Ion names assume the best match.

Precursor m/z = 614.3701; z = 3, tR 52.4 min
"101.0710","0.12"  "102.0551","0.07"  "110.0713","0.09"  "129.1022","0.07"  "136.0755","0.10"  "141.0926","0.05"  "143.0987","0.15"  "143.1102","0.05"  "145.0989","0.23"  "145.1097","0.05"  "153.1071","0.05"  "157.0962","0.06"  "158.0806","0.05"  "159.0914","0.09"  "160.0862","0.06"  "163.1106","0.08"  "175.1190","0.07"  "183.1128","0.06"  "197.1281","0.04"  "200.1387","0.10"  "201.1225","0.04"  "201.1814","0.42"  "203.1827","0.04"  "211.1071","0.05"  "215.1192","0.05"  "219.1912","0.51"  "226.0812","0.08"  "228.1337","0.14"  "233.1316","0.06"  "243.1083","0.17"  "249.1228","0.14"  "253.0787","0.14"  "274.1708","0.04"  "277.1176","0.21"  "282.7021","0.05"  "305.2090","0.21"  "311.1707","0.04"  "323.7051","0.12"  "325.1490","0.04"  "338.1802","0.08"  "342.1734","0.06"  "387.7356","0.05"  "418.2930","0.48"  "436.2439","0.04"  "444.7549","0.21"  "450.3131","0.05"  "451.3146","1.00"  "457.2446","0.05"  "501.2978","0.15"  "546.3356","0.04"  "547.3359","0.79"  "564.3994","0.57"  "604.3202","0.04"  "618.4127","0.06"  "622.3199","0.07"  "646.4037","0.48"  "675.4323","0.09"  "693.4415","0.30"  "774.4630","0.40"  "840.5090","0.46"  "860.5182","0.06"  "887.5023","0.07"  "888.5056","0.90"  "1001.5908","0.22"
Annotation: 451.3146 [y1 +K(itraq8)]; 564.3994 [y2 +I]; 282.7021 [y2^2]; 693.4415 [y3 +E]; 840.5090 [y4 +F]; 418.2930 [b1 +(itraq8)-I]; 547.3359 [b2 +E]; 646.4037 [b3 +V]; 774.4630 [b4 +Q]; 888.5056 [b5 +N]; 1001.5908 [b6 +I]; 675.4323 [y3-18]; 618.4127 [a3]; 200.1387 [int(VQ-28)]; 228.1337 [int(VQ)]; 243.1083 [int(QN)]; 249.1228 [int(FE-28)]; 277.1176 [int(FE)]; 342.1734 [int(VQN)]; 101.0710 [immonium Q]; 102.0551 [immonium E]; 305.2090 [tag ion]
Sequences that fit:
1. (itraq8)-IEVQNIFEIK(itraq8) (confident, 99%)
Formula: C71[13C]14H141N19[15N]2O23; Theoretical neutral mass: 1840.0920 Da; Matched intensity: 64%; Cleavages seen: 9 of 9; Protein: Laminin subunit gamma-1 (C7M84_012048, A0A3R7NXU5); Position in protein: 1256-1265; Taxon: Penaeus vannamei; Neutral mass: 1840.088 Da; Order taken from the database: none

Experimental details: Organism: Penaeus vannamei. Recorded for this sample: material: hepatopancreas; treatment: white spot syndrome virus infection; time: 12 h post infection. The peptides result from digestion with trypsin. Spectrometer: Q Exactive HF.